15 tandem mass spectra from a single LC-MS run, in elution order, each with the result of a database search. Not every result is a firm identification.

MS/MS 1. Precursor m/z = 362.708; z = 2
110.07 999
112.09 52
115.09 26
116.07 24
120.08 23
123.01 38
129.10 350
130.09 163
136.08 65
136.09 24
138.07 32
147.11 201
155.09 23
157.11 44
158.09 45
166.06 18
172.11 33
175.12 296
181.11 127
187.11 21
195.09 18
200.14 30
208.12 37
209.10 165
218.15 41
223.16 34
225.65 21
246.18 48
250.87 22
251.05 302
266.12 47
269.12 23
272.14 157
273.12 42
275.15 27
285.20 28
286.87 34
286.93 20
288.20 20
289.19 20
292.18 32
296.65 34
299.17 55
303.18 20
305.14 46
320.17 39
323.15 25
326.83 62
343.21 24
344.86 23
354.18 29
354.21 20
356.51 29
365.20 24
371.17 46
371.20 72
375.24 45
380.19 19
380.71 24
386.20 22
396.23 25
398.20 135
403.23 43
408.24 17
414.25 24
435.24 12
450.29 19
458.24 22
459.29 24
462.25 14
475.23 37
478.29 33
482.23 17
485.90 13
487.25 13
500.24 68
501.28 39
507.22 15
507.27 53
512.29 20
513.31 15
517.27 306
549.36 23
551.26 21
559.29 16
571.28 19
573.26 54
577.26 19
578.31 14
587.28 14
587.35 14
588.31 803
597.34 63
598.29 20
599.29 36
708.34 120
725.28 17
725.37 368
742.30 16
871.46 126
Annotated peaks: 110.07 imm H, 129.10 y1-H2O, 130.09 y1-NH3, 147.11 y1, 200.14 y2-H2O, 218.15 y2, 266.12 b2, 289.19 y3, 299.17 int. QGI, 305.14 b3-H2O, 323.15 b3, 459.29 y5, 507.27 b5, 578.31 b6, 587.35 y6
Rank 1: HQGIAAK (prob. 75%); else something else (prob. 25%)

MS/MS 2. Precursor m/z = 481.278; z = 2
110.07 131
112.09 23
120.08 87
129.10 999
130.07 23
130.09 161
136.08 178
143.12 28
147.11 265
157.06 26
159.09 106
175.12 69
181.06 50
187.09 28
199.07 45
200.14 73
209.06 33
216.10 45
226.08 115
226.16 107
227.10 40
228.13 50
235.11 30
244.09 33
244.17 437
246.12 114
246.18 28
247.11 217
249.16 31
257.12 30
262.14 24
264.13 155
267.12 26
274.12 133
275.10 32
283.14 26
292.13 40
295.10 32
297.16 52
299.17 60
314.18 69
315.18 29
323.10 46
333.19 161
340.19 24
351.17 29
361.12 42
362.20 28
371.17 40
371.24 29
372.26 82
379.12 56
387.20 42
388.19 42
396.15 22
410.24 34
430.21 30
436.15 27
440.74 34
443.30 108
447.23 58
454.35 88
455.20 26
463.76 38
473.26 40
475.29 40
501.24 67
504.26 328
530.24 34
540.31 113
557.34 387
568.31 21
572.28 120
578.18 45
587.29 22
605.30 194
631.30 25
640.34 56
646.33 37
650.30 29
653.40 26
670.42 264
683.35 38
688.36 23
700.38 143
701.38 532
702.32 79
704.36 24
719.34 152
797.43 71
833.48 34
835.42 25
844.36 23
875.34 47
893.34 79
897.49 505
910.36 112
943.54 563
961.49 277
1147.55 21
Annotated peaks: 129.10 y1-H2O, 130.09 y1-NH3, 136.08 imm Y, 147.11 y1, 226.16 y2-H2O, 244.17 y2, 264.13 a2, 274.12 b2-H2O, 275.10 b2-NH3, 292.13 b2, 299.17 int. INA, 314.18 int. NAK, 372.26 y3, 387.20 b3-H2O, 388.19 b3-NH3, 443.30 y4, 501.24 b4-H2O, 540.31 y5-NH3, 557.34 y5, 572.28 b5-H2O, 653.40 y6-NH3, 670.42 y6, 700.38 b6-H2O, 797.43 b7-H2O, 833.48 y7
Rank 1: QYINAKPK (prob. 99%)

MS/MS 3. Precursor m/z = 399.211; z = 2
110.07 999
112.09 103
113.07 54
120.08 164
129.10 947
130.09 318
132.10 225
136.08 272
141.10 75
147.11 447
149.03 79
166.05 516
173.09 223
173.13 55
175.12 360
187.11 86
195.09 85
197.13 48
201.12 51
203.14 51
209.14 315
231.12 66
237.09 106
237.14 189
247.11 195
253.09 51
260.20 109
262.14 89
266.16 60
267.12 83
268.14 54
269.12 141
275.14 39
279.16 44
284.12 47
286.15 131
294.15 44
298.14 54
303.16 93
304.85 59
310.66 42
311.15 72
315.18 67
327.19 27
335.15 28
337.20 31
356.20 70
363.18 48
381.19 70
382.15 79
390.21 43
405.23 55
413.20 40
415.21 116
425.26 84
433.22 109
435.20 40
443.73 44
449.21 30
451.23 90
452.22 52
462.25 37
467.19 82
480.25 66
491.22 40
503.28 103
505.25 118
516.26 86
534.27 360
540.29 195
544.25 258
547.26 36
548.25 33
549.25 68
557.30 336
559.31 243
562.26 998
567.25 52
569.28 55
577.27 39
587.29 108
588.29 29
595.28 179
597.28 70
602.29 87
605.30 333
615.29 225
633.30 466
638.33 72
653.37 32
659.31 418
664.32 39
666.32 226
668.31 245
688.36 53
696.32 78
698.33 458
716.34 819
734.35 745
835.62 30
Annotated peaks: 110.07 imm H, 132.10 y1, 203.14 y2, 266.16 b2, 298.14 b5++, 363.18 b3-H2O, 381.19 b3, 480.25 b4, 577.27 b5-H2O, 595.28 b5, 638.33 a6, 666.32 b6
Rank 1: KHDVDAL (prob. 50%); else something else (prob. 50%)

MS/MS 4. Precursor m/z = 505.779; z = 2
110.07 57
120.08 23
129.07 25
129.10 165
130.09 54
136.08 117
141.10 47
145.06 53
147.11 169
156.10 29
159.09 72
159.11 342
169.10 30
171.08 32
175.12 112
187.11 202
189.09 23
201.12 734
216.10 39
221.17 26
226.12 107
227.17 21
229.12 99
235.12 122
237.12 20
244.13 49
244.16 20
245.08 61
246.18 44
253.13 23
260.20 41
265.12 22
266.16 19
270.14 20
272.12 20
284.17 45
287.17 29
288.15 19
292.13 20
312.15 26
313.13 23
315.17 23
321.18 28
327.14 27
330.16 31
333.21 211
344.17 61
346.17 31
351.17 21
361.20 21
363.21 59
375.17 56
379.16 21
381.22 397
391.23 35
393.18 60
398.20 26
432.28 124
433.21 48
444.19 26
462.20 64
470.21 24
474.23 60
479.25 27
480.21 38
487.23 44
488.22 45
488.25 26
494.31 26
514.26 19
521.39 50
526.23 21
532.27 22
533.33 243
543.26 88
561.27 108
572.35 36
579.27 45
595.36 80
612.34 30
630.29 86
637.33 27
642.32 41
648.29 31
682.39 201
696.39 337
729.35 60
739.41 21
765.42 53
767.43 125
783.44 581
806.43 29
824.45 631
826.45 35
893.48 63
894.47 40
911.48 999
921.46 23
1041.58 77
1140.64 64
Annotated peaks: 129.07 int. GA, 129.10 y1-H2O, 130.09 y1-NH3, 136.08 imm Y, 145.06 int. SG, 147.11 y1, 159.11 a2, 169.10 b2-H2O, 187.11 b2, 201.12 int. TV, 216.10 int. SGA, 226.12 b3-H2O, 237.12 int. YT-CO, 244.13 b3, 246.18 y2, 265.12 int. YT, 270.14 int. TVS-H2O, 287.17 a4, 288.15 int. TVS, 292.13 int. GAY, 315.17 b4, 333.21 y3, 379.16 int. SGAY, 393.18 int. GAYT, 432.28 y4, 533.33 y5, 561.27 b6-H2O, 579.27 b6, 696.39 y6, 767.43 y7, 806.43 y8-H2O, 824.45 y8, 893.48 y9-H2O, 911.48 y9
Rank 1: VSGAYTVSVK (prob. 99%)

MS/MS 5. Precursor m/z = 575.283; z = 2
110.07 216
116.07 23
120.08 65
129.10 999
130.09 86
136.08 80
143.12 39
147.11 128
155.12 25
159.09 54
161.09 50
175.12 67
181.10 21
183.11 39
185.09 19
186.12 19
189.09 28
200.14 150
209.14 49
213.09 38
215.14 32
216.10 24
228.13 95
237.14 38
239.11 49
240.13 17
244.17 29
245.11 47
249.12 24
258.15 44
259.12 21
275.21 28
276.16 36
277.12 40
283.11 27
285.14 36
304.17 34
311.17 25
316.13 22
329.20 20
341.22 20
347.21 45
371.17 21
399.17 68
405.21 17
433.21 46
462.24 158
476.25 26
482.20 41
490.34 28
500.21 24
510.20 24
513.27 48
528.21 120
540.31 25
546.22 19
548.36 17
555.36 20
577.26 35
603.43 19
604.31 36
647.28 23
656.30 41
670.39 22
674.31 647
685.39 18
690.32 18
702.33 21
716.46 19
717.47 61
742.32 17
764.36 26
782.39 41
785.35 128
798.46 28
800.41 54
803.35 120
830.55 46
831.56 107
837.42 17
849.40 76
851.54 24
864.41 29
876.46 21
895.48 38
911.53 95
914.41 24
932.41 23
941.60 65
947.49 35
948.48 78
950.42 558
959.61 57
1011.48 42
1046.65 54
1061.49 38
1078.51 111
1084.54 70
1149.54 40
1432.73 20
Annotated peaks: 120.08 imm F, 129.10 y1-H2O, 130.09 y1-NH3, 147.11 y1, 159.09 imm W, 183.11 b2-NH3, 200.14 b2, 258.15 y2-H2O, 276.16 y2, 329.20 b3-H2O, 347.21 b3, 399.17 int. PDW, 405.21 int. KFE, 462.24 y3, 476.25 b4, 528.21 int. EPDW, 577.26 y4, 656.30 y5-H2O, 674.31 y5, 785.35 y6-H2O, 803.35 y6, 932.41 y7-H2O, 950.42 y7, 1061.49 y8-NH3, 1078.51 y8
Rank 1: AKFEPDWEK (prob. 99%)

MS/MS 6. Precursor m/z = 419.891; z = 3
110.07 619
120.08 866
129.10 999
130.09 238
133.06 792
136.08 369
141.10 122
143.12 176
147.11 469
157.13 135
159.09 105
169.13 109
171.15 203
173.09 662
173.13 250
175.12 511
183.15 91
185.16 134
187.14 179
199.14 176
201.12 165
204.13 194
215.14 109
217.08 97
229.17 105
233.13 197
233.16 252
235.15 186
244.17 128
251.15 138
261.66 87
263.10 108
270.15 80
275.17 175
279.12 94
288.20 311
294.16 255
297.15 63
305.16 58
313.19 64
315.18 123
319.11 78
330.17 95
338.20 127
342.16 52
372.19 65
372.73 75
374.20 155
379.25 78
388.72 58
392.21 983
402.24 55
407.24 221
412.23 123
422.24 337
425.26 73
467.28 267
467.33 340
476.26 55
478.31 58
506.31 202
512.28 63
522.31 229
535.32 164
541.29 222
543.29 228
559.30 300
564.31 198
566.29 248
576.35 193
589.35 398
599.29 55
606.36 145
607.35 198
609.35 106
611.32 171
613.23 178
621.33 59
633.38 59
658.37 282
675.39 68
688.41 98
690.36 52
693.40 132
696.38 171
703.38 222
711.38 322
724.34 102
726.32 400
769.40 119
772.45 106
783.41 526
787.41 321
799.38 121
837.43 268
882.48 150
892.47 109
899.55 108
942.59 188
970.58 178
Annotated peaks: 110.07 imm H, 120.08 imm F, 129.10 y1-H2O, 130.09 y1-NH3, 147.11 y1, 173.13 a2, 201.12 b2, 297.15 b4-H2O, 372.19 b5, 412.23 y4, 559.30 y5, 658.37 y6, 769.40 y7-H2O, 787.41 y7
Rank 1: LSGGGVEVFGHAK (prob. 95%)

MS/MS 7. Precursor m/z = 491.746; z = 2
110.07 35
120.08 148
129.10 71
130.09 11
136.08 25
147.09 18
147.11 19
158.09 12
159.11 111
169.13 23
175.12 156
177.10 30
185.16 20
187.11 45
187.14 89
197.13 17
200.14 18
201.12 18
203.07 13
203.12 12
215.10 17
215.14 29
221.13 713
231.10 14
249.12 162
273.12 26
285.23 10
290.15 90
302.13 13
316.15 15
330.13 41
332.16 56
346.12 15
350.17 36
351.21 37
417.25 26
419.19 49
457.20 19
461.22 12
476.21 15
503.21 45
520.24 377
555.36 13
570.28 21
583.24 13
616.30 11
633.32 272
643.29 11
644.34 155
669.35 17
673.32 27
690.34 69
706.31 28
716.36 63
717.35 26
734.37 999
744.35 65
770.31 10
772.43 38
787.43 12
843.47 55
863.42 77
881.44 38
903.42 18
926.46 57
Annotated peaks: 120.08 imm F, 158.09 y1-NH3, 175.12 y1, 187.14 int. TI-CO, 197.13 int. TI-H2O, 215.14 int. TI, 221.13 a2, 231.10 int. TE, 249.12 b2, 273.12 y2-NH3, 290.15 y2, 332.16 b3-H2O, 346.12 int. TED, 350.17 b3, 419.19 y3, 503.21 y4-NH3, 520.24 y4, 616.30 y5-NH3, 633.32 y5, 716.36 y6-H2O, 734.37 y6, 863.42 y7-H2O, 881.44 y7
Rank 1: TFTITEDR (prob. 99%)

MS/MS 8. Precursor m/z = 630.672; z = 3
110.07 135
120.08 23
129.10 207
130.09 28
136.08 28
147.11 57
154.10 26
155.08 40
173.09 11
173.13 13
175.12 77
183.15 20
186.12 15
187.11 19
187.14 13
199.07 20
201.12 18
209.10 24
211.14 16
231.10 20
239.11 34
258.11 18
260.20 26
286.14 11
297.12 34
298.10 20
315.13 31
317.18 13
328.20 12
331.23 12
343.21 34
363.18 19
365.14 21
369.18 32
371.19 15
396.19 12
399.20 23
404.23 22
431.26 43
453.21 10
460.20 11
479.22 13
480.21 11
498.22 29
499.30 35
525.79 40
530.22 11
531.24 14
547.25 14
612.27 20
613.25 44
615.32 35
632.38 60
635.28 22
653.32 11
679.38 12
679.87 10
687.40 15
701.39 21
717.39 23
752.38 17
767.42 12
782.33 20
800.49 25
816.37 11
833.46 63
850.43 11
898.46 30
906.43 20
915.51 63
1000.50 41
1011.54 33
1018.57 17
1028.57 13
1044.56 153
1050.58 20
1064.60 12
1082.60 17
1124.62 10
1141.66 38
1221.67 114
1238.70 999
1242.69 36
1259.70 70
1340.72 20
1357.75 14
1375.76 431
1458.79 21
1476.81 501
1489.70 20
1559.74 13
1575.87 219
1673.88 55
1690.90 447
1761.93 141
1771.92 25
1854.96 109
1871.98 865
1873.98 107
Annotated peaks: 110.07 imm H, 173.13 int. VT-CO, 175.12 y1, 183.15 int. PL-CO, 201.12 int. VT, 211.14 int. PL, 239.11 int. TH, 286.14 int. ADV, 297.12 b3-H2O, 298.10 b3-NH3, 315.13 b3, 328.20 y5++, 396.19 b4-H2O, 453.21 int. DVTH, 498.22 b5-NH3, 499.30 y4, 635.28 b6-NH3, 679.38 y11-H2O++, 679.87 y11-NH3++, 767.42 y6-NH3, 898.46 y7-NH3, 1011.54 y8-NH3, 1028.57 y8, 1124.62 y9-NH3, 1141.66 y9, 1221.67 y10-NH3, 1238.70 y10, 1357.75 y11-H2O, 1375.76 y11, 1458.79 y12-H2O, 1476.81 y12, 1575.87 y13, 1673.88 y14-NH3, 1690.90 y14, 1761.93 y15
Rank 1: QADVTHPLLMERPVQR (prob. 99%)

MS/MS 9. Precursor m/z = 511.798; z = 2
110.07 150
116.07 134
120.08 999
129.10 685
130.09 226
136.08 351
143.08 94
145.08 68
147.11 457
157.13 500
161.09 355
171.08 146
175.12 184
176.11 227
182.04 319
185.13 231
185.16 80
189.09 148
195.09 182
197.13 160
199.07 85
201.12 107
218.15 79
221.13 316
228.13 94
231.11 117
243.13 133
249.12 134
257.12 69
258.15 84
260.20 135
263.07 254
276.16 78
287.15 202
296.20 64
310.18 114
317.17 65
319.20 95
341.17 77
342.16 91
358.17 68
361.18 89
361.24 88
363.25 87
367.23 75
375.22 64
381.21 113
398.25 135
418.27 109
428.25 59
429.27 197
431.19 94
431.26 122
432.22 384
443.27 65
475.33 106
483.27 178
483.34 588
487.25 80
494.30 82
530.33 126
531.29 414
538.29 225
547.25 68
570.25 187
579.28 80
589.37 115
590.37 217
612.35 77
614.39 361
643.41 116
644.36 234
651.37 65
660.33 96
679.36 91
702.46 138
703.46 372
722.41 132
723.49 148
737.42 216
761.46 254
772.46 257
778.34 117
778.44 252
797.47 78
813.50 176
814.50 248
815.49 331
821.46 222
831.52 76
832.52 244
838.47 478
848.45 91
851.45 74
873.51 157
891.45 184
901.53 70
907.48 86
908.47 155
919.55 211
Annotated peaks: 129.10 y1-H2O, 130.09 y1-NH3, 136.08 imm Y, 147.11 y1, 157.13 a2, 185.13 b2, 310.18 y2, 381.21 y3, 494.30 y4, 737.42 y7, 838.47 y8
Rank 1: ALTGSVLAYK (prob. 90%)

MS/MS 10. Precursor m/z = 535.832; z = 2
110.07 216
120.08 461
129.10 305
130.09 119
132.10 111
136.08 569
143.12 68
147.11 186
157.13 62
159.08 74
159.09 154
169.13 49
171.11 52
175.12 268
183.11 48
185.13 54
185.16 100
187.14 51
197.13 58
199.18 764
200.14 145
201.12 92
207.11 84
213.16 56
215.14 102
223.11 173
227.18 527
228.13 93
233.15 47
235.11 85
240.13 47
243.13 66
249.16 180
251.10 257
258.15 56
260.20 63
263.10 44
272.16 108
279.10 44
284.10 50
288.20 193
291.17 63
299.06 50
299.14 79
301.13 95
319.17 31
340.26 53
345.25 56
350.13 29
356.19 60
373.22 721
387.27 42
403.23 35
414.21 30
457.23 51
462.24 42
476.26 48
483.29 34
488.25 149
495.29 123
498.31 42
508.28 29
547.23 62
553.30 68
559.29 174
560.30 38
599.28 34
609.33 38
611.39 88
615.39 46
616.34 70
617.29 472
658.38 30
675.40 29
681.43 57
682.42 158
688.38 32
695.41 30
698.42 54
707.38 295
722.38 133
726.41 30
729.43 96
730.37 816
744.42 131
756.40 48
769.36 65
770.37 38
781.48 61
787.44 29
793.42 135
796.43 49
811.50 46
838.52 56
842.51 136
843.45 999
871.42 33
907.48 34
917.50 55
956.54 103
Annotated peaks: 132.10 y1, 183.11 b2-NH3, 200.14 b2, 215.14 y2-H2O, 233.15 y2, 272.16 y3-H2O, 498.31 b5, 611.39 b6, 682.42 b7, 838.52 b9
Rank 1: KAAVQIAVGTL (prob. 90%)

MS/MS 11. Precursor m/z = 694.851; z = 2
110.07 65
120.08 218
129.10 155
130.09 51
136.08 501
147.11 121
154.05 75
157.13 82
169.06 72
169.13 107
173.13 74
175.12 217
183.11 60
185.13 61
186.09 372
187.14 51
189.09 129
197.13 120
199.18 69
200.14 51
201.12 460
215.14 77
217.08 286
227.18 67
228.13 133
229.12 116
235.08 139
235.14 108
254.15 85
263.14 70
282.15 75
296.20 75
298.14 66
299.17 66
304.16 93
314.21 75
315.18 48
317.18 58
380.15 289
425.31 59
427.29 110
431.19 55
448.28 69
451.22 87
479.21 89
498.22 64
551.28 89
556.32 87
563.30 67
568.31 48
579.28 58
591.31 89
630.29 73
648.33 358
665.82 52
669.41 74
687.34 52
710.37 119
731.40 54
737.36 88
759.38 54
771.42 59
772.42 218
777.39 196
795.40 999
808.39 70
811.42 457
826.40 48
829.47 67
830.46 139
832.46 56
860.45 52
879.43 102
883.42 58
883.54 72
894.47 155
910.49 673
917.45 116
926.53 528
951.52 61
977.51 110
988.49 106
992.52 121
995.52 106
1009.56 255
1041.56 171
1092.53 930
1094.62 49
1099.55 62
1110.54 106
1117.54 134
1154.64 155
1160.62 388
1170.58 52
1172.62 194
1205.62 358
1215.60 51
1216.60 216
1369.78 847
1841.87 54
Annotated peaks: 175.12 y1, 235.08 b2, 304.16 y2, 926.53 y8, 1041.56 y9, 1154.64 y10
Rank 1: SM[+15.9949]LDPVLLAEER (prob. 65%); else something else (prob. 35%)

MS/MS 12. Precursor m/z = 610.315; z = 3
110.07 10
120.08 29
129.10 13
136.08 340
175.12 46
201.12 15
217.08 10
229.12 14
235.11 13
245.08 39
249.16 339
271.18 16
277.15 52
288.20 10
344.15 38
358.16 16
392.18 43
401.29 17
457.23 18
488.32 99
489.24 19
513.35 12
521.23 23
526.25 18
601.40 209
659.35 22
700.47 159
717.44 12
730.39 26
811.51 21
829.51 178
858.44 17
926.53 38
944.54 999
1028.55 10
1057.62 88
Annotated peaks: 175.12 y1, 217.08 b2, 489.24 y5, 659.35 y7, 730.39 y8, 858.44 y9, 1028.55 y11
Rank 1: DTGISVPMAVQAGLGEAGR (prob. 90%)

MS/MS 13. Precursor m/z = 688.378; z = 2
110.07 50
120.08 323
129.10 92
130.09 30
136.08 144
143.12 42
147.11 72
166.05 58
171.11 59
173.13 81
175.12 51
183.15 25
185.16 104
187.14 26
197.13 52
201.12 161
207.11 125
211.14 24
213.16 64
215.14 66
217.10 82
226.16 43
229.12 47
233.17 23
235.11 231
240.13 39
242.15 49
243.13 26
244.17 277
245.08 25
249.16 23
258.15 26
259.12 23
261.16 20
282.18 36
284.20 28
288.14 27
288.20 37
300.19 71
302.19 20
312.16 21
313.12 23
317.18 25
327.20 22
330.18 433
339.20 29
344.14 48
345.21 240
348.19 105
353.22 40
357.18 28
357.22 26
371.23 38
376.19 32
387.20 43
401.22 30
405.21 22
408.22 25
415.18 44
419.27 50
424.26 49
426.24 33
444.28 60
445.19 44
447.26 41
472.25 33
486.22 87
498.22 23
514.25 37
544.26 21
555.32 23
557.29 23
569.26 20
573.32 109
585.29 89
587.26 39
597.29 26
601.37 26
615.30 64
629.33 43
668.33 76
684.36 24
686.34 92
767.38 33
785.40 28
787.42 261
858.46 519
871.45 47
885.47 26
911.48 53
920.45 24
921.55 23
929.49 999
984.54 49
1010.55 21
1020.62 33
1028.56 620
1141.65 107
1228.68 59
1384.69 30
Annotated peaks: 120.08 imm F, 129.10 y1-H2O, 130.09 y1-NH3, 143.12 int. VA-CO, 147.11 y1, 171.11 int. VA, 173.13 int. SI-CO, 185.16 int. IV-CO, 201.12 int. SI, 207.11 a2, 213.16 int. IV, 217.10 b2-H2O, 226.16 y2-H2O, 229.12 int. EV, 235.11 b2, 242.15 int. VAA, 244.17 y2, 245.08 int. DE, 282.18 int. SIV-H2O, 284.20 int. IVA, 300.19 int. SIV, 327.20 y3-H2O, 330.18 b3-H2O, 344.14 int. VDE, 345.21 y3, 348.19 b3, 357.18 int. AAVD, 371.23 int. SIVA, 415.18 int. AVDE, 419.27 a4, 444.28 y4, 445.19 int. DEVT, 447.26 b4, 555.32 y5-H2O, 573.32 y5, 787.42 y7, 858.46 y8, 911.48 y9-H2O, 929.49 y9, 1010.55 y10-H2O, 1028.56 y10, 1141.65 y11, 1228.68 y12
Rank 1: FSIVAAVDEVTPK (prob. 99%)

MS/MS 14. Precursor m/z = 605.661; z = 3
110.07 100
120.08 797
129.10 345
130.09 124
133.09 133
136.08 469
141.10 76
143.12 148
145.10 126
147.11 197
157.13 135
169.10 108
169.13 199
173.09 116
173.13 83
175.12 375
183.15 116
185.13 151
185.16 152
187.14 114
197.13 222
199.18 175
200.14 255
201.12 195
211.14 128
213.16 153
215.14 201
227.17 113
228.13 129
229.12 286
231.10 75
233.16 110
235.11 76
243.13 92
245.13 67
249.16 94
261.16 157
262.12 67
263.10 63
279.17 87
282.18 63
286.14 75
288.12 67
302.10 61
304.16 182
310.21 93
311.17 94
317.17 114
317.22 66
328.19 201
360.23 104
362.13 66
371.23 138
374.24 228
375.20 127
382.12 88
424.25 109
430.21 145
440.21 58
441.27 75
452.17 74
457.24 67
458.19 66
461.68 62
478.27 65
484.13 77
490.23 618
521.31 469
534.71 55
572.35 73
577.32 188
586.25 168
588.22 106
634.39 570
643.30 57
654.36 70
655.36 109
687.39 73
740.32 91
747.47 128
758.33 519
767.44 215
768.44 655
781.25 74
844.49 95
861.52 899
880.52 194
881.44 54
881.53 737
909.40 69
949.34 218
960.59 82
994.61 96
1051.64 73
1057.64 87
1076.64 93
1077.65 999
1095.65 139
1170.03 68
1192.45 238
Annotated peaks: 120.08 imm F, 129.10 y1-H2O, 130.09 y1-NH3, 145.10 a2, 147.11 y1, 173.09 b2, 228.13 int. GGL, 261.16 y5++, 262.12 int. FGG, 286.14 int. VDA, 302.10 int. DAD, 311.17 int. PVN, 317.22 y3, 374.24 y4, 375.20 int. IFGG, 424.25 int. PVNI, 440.21 b5-NH3, 457.24 b5, 521.31 y5, 634.39 y6, 643.30 b7, 740.32 b8-H2O, 747.47 y7, 758.33 b8, 844.49 y8-NH3, 861.52 y8, 960.59 y9, 1057.64 y10
Rank 1: TAQGVDADPVNIIFGGLK (prob. 99%)

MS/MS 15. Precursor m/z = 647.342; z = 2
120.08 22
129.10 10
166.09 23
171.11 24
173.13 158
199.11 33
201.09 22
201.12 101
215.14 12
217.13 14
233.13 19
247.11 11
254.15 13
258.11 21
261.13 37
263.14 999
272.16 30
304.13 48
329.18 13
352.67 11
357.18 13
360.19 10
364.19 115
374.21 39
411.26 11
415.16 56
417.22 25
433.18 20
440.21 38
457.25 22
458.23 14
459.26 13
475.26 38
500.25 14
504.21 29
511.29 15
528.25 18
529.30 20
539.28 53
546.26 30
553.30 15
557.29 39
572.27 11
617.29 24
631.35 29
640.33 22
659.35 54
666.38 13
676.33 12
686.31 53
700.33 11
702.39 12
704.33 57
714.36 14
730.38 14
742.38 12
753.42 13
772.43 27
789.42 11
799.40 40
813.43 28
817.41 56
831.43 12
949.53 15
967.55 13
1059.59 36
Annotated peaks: 120.08 imm F, 166.09 y1, 171.11 int. TP-CO, 173.13 a2, 199.11 int. TP, 201.09 int. AE, 201.12 b2, 215.14 int. LT, 233.13 int. M[+15.9949]L-CO, 247.11 int. VM[+15.9949], 254.15 b3-H2O, 258.11 int. AEG, 261.13 int. M[+15.9949]L, 263.14 y2, 272.16 b3, 304.13 int. GVM[+15.9949], 357.18 int. AEGV, 360.19 int. VM[+15.9949]L, 364.19 y3, 374.21 int. M[+15.9949]LL, 417.22 int. GVM[+15.9949]L, 433.18 int. EGVM[+15.9949], 440.21 b5-H2O, 458.23 b5, 459.26 y4-H2O, 475.26 int. M[+15.9949]LLT, 529.30 a6, 539.28 b6-H2O, 557.29 b6, 640.33 b7-CH4SO, 676.33 a7, 686.31 b7-H2O, 704.33 b7, 753.42 b8-CH4SO, 789.42 a8, 799.40 b8-H2O, 817.41 b8, 967.55 b10-CH4SO
Rank 1: SLAEGVM[+15.9949]LLTPF (prob. 98%)

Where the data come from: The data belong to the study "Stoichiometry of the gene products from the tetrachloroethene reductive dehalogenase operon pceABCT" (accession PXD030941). Proteolytic enzyme: trypsin. Note that the instrument was Orbitrap Exploris 480.